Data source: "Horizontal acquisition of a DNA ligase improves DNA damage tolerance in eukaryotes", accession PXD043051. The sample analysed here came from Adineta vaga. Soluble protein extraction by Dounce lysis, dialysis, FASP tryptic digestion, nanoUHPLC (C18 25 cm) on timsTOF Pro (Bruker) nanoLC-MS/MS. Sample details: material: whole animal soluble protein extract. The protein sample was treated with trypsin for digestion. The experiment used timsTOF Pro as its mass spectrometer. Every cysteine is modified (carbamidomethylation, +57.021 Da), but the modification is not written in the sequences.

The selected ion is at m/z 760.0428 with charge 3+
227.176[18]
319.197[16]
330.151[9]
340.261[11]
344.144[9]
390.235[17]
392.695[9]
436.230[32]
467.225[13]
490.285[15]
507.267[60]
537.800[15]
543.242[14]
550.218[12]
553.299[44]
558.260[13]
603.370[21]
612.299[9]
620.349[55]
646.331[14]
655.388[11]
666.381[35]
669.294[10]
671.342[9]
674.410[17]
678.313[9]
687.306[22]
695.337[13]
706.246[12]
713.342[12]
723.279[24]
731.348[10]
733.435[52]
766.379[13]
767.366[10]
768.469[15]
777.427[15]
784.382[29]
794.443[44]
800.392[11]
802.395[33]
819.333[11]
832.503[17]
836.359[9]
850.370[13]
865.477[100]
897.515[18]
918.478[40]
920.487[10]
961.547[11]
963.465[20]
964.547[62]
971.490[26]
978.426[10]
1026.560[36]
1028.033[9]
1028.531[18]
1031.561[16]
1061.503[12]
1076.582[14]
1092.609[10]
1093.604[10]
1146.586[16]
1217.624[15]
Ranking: {"QLESATTAMQADLDEALTELK": 0.90}
Molecular formula: C95H160N24O38S | Monoisotopic mass: 2277.1046 Da | Precursor mass error: +0.9 ppm | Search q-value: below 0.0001 | Residues the ladder does not order: Q1-T7, M9-Q10, D14-E15, T18-K21
Marked peaks: 490.285 -> y_4 | 603.370 -> y_5 | 612.299 -> b_6-H2O | 674.410 -> y_6 | 713.342 -> b_7-H2O | 731.348 -> b_7 | 784.382 -> b_8-H2O | 802.395 -> b_8 | 918.478 -> y_8 | 1031.561 -> y_9 | 1061.503 -> b_10 | 1146.586 -> y_10 | 1217.624 -> y_11